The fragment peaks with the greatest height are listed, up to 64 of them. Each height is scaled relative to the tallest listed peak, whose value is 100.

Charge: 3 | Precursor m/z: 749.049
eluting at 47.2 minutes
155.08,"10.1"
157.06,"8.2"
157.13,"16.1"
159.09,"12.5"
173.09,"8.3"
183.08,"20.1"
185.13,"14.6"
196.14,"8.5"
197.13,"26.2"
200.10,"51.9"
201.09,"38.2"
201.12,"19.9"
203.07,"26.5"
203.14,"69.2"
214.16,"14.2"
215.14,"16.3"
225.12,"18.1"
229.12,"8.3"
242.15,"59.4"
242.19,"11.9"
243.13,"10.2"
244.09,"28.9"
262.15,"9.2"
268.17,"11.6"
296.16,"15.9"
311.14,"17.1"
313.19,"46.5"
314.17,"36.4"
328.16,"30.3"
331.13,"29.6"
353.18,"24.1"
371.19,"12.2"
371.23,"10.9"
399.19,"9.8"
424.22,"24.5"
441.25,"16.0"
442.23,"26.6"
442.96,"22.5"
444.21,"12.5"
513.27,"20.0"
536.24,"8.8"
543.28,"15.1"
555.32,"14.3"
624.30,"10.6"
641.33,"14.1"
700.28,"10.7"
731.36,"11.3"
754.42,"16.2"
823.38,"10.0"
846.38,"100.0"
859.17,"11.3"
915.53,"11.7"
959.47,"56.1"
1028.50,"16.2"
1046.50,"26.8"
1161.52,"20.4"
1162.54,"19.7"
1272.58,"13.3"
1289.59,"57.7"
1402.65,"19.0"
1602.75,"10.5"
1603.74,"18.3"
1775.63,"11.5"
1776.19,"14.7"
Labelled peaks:
- y(2)+, 203.14
- b(2)+, 242.19
- b(3)+, 371.23
- b(5)+, 543.28
- b(7)+, 731.36
- b(8)+, 846.38
- b(9)+, 959.47
- b(10)+, 1046.50
- b(11)+, 1161.52
- b(12)+, 1289.59
- b(13)+, 1402.65
- b(15)+, 1602.75
- y(2)-H2O+, 185.13
- y(3)-H2O+, 313.19
- y(3)-NH3+, 314.17
- y(5)-NH3+, 513.27
- y(7)-H2O+, 754.42
- b(10)-H2O+, 1028.50
- internal QAQ, 328.16
- internal SDQ, 331.13
- internal ELQ-H2O, 353.18
- internal ELQ, 371.19
- internal LQAQ, 441.25
- internal QIAE, 442.23
- internal LSDQ, 444.21
- b(15)+ isotope, 1603.74
Shortlist:
1. KLEGDSTDLSDQIAELQAQIA - 98%
Formula: C94H157N25O38
Explained intensity: 52%
Bonds covered: 12 of 20
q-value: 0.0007
Protein: Myosin-9 (MYH9, P35579)
Residues: 1052-1072
Precursor neutral mass: 2244.125 Da
Residues whose order the peaks leave open: K1-L2, G4-D5, S6-T7, A14-E15, L16-Q19, I20-A21

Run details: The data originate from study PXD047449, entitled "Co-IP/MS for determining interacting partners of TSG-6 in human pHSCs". Taxonomy: Homo sapiens. Recorded for this sample: material: primary hepatic stellate cells; treatment: recombinant His-tagged TSG-6; time: 2 h; extract: anti-His tag co-immunoprecipitation. Cleaved with trypsin. Spectra were recorded on Orbitrap Fusion using HCD fragmentation.